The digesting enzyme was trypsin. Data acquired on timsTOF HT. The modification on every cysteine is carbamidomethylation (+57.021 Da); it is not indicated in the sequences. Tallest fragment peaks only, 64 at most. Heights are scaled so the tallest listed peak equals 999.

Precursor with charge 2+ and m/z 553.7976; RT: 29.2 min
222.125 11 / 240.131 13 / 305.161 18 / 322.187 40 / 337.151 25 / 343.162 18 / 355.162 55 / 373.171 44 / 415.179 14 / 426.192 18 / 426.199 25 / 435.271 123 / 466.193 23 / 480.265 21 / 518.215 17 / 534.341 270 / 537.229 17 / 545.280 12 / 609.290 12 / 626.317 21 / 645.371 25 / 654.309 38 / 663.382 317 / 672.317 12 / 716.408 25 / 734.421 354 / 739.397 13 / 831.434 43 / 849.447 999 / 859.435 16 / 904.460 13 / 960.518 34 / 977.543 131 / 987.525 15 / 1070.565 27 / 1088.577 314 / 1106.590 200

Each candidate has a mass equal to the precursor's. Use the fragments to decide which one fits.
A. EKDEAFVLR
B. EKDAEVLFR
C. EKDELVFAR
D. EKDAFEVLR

B (EKDAEVLFR).

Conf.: firm, 99%
Ion assignments: 240.131 (b2-H2O); 305.161 (y2-NH3); 322.187 (y2); 355.162 (b3-H2O); 373.171 (b3); 415.179 (int. DAEV); 426.199 (b4-H2O); 435.271 (y3); 480.265 (y8-H2O^2+); 534.341 (y4); 545.280 (parent-NH3^2+); 645.371 (y5-H2O); 654.309 (b6-H2O); 663.382 (y5); 672.317 (b6); 716.408 (y6-H2O); 734.421 (y6); 831.434 (y7-H2O); 849.447 (y7); 960.518 (y8-NH3); 977.543 (y8); 1106.590 (parent)